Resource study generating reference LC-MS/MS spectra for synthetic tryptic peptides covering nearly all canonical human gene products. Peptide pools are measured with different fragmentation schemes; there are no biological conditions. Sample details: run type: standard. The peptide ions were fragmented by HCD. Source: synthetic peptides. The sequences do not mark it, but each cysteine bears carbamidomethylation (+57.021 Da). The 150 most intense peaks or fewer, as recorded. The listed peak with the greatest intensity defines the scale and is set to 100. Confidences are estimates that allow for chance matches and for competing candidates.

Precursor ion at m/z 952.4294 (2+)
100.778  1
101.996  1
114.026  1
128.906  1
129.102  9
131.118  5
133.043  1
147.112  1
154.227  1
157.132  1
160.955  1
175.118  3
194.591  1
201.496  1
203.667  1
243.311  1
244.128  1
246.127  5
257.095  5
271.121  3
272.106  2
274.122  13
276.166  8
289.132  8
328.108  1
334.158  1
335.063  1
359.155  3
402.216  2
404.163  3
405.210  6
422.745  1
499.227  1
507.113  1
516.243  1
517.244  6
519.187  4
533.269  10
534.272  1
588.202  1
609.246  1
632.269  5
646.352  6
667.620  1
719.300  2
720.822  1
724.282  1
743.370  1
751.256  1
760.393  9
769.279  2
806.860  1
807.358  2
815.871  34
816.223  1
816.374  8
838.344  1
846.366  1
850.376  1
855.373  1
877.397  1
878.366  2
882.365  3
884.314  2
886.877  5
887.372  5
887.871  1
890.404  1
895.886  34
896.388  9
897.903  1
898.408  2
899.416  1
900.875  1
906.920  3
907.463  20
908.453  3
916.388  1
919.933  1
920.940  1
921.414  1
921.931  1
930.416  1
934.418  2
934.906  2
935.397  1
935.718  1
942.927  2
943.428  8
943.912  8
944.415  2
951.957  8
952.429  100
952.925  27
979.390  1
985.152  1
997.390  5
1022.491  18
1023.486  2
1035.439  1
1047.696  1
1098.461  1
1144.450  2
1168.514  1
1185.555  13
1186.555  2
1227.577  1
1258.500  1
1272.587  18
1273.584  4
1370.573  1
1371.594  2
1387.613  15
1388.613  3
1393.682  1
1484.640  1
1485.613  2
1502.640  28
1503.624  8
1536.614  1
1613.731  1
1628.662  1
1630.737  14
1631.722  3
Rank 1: ICKDDSYDFNLQETR
Confidence in the match: secure, 99%
Not ruled out: n/a
Mods: only the fixed ones; Formula: C80H122N22O30S; Mass error: +1.3 ppm; Share of listed intensity explained: 82%
Assignments:
prec^2	952.429
y14^2	895.886
y13^2	815.871
y12	1502.640
prec^2+i	952.925
y7	907.463
y8	1022.491
y10	1272.587
y11	1387.613
y13	1630.737
b2	274.122
y9	1185.555
y4	533.269
y14^2+i	896.388
y6	760.393
prec-H2O^2	943.428
y13^2+i	816.374
y2	276.166
prec-NH3^2	943.912
int(CK)	289.132
y3	405.210
y5	646.352
b4	517.244
b5	632.269
y14-H2O^2+i	887.372
y14-H2O^2	886.877
b8	997.390
a2	246.127
y10+i	1273.584
int(CKDD)	519.187
int(CKD)	404.163
y11+i	1388.613
y1	175.118
int(KDD)	359.155
b7	882.365
y13-NH3^2	807.358
b6	719.300
b3	402.216
y9+i	1186.555
b11	1371.594
y8+i	1023.486
prec-NH3^2+i	944.415
y12-NH3	1485.613
b9	1144.450
b10	1258.500
int(KD)	244.128
y13-H2O^2	806.860
y12-H2O	1484.640
y4-NH3	516.243
y9-NH3	1168.514
y14-H2O^2+2i	887.871
y4+i	534.272
b4-H2O	499.227
y6-NH3	743.370
y11-NH3	1370.573
b8-H2O	979.390
immonium C(cam)	133.043